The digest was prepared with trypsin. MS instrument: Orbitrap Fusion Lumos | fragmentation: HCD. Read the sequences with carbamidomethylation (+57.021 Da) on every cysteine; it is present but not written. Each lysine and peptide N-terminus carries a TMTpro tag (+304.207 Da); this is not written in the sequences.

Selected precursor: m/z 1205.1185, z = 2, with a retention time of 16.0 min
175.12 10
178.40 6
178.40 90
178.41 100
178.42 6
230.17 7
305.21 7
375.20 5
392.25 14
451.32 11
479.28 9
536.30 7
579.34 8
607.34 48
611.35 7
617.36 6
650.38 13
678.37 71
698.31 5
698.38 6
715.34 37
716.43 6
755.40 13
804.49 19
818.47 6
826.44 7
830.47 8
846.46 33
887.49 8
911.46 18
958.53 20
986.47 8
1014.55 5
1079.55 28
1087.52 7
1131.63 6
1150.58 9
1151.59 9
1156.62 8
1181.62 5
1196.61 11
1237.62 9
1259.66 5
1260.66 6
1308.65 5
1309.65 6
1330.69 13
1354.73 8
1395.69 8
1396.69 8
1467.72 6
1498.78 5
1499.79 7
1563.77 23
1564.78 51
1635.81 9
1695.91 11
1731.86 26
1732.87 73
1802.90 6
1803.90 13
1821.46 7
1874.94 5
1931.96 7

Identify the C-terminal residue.
Residue: arginine (R).

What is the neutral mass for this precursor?
Multiplying (m/z − 1.00728) by 2 gives a neutral mass of 2408.222 Da.

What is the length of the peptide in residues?
The peptide has 24 residues.

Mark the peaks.
175.12,y1
375.20,y3
715.34,y7
911.46,y9
1079.55,y11
1150.58,y12
1237.62,y13
1308.65,y14
1395.69,y15
1563.77,y17
1731.86,y19
1802.90,y20
392.25,b1
479.28,b2
536.30,b3
607.34,b4
678.37,b5
846.46,b7
1014.55,b9
1259.66,b12
1330.69,b13
1498.78,b15
698.31,y7-NH3
579.34,a4
650.38,a5
818.47,a7
1196.61,parent-NH3++
305.21,tag ion
1151.59,y12 13C
1260.66,b12 13C
1309.65,y14 13C
1396.69,y15 13C
1499.79,b15 13C

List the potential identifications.
SSGAAPAPASASAPAPVPGGEAER 0.99

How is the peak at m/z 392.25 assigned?
The annotation at m/z 392.25 is b1, which stands for the first residue (S), charge 1+.

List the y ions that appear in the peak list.
y1, y3, y7, y9, y11, y12, y13, y14, y15, y17, y19 and y20.

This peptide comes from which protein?
Spastin (SPAST, Q9UBP0), residues 92 to 115.

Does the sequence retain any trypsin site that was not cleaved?
There are none.